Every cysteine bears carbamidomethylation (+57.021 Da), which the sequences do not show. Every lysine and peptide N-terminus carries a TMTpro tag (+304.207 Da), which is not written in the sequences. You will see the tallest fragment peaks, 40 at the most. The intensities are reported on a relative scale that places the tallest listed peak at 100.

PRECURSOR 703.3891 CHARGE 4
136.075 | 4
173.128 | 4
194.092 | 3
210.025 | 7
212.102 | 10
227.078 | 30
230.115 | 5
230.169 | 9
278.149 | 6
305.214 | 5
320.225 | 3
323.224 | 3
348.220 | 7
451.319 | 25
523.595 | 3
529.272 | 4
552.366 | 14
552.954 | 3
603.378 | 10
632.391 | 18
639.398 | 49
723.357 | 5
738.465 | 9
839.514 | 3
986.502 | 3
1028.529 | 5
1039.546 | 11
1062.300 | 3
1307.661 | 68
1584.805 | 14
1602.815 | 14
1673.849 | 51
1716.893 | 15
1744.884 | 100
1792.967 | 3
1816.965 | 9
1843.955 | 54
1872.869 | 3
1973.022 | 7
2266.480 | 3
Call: TGQEYRPGNPPTAAVQTVSTK
Confidence: confident
Modifications: only the fixed ones | Precursor error: +1.9 ppm | Cleavages seen: 11 of 20 | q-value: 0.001 | Order not shown by the fragments: T1-R6, P7-N9, P10-T12
Fragment assignments: imm(Y) = 136.075, int NP = 212.102, int QT = 230.115, cleaved tag = 305.214, y1 = 451.319, y2 = 552.366, y3 = 639.398, y4 = 738.465, y5 = 839.514, b16(2+) = 986.502, b17-NH3(2+) = 1028.529, b6 = 1039.546, b9 = 1307.661, b12-H2O = 1584.805, b12 = 1602.815, b13 = 1673.849, a14 = 1716.893, b14 = 1744.884, b15 = 1843.955

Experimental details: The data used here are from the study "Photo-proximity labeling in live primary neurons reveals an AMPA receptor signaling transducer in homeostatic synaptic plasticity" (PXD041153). The sample was prepared from Rattus norvegicus. Recorded for this sample: material: primary neurons. Enzyme used for proteolysis: trypsin. The data come from Orbitrap Exploris 480. The software merged each recognised isotope cluster into one peak at charge 1.